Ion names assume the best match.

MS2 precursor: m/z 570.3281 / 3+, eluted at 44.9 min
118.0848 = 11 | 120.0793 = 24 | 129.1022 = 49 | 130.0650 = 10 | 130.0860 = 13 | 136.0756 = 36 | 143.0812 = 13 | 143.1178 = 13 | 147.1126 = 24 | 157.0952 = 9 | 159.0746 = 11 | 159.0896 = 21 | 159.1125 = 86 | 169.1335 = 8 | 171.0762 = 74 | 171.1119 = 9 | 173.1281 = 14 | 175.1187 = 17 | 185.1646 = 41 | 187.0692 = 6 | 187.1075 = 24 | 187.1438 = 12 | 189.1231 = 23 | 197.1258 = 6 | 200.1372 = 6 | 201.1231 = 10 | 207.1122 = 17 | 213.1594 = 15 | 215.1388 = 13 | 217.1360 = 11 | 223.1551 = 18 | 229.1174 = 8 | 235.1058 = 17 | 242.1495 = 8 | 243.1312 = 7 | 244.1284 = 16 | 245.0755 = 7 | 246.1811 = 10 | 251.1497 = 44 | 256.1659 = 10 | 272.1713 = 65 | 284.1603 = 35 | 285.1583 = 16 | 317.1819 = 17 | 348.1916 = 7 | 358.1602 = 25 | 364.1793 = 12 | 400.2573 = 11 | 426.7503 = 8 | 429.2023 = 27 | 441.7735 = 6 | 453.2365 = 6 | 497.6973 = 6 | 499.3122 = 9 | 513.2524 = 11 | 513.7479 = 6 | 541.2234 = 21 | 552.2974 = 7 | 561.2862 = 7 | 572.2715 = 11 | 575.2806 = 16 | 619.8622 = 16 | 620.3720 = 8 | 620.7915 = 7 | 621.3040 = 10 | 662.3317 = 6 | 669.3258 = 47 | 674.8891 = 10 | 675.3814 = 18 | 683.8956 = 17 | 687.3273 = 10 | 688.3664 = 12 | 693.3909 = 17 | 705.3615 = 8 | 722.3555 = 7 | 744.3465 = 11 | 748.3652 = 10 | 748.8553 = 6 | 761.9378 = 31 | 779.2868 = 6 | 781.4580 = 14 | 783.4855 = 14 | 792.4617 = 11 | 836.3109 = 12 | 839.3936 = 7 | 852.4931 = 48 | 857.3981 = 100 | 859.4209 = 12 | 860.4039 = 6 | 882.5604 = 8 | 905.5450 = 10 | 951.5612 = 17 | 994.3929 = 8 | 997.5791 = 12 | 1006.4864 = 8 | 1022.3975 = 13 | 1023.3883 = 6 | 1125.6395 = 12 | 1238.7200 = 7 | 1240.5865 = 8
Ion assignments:
m/z 147.11: y1
m/z 246.18: y2
m/z 173.13: y3^2+
m/z 783.49: y7
m/z 882.56: y8
m/z 441.77: y8^2+
m/z 997.58: y9
m/z 1125.64: y10
m/z 1238.72: y11
m/z 619.86: y11^2+
m/z 683.90: y12^2+
m/z 761.94: y14^2+
m/z 187.11: b2
m/z 244.13: b3
m/z 129.10: y1-H2O
m/z 130.09: y1-NH3
m/z 674.89: y12-H2O^2+
m/z 675.38: y12-NH3^2+
m/z 159.11: a2
Sequences that fit:
  SVGVQLQDVPRGQVVK: very strong
Formula: C74H129N23O23
Calculated mass: 1707.9632 Da
Intensity explained: 23%
Bonds covered: 11 of 15
Specificity: one end was not made by the enzyme
Residues the ladder does not order: S1-V2, P10-Q13

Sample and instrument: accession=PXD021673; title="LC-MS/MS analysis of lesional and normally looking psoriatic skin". The sample is from Homo sapiens. Sample details: material: healthy skin; clinical group: healthy volunteer. Proteins were cut into peptides with trypsin. Acquisition: HCD on Q Exactive.